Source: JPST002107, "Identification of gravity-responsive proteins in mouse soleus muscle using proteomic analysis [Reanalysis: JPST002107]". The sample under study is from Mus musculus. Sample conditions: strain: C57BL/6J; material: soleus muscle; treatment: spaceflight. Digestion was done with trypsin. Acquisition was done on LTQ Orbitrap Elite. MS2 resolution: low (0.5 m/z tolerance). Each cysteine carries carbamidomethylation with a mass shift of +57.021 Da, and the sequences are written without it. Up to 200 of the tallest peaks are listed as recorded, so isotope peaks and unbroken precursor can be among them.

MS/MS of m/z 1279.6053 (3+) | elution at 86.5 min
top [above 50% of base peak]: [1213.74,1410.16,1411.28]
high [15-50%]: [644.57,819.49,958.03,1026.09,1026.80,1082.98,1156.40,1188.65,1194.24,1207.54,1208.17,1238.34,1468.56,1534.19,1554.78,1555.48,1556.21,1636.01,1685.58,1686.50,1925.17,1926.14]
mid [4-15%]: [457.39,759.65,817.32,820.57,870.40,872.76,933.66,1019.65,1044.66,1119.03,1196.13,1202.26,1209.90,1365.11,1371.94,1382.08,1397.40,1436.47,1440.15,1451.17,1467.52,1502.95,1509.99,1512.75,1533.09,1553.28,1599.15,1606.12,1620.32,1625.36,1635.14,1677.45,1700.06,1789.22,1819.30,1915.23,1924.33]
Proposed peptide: SLGPNTCSSNGSSLYFIHGPN[Deamidated]LYCYSSIDKLNAAK
Conf.: 70%
Could also be: another sequence or form (prob. 30%)
Interpreted peaks:
mz,ion
644.57,y6
759.65,y7
817.32,b8
872.76,y8
958.03,y17 2+
1026.80,y18 2+
1082.98,y19 2+
1156.40,y20 2+
1194.24,y32 3+
1238.34,y21 2+
1382.08,y24 2+
1410.16,y25 2+
1467.52,y26 2+
1625.36,y29-H2O 2+
1819.30,y33 2+